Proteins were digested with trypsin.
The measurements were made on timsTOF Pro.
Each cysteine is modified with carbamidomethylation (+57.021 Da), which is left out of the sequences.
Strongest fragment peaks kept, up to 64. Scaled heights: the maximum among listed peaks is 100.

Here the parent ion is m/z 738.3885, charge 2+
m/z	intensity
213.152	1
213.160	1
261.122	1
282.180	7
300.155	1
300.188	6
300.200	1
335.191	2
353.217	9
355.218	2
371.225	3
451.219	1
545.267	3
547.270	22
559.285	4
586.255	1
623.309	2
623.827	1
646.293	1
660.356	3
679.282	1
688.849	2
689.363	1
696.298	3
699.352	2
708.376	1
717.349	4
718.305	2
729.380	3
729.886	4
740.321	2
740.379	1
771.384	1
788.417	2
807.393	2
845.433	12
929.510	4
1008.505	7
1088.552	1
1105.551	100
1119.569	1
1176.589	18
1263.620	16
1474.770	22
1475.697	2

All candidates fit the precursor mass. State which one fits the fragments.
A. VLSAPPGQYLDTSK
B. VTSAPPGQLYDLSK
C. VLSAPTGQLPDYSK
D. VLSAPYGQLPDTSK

The answer is D.

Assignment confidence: high
Peak identities: 213.160 b(2), 261.122 int PY, 282.180 b(3)-18, 300.188 b(3), 335.191 y(3), 353.217 b(4)-18, 371.225 b(4), 547.270 y(5), 559.285 int PYGQL, 623.309 y(12)-18^2, 660.356 y(6), 688.849 y(13)^2, 729.380 parent-18^2, 729.886 parent-17^2, 771.384 y(7)-17, 788.417 y(7), 845.433 y(8), 929.510 b(9), 1008.505 y(9), 1105.551 y(10), 1176.589 y(11), 1263.620 y(12)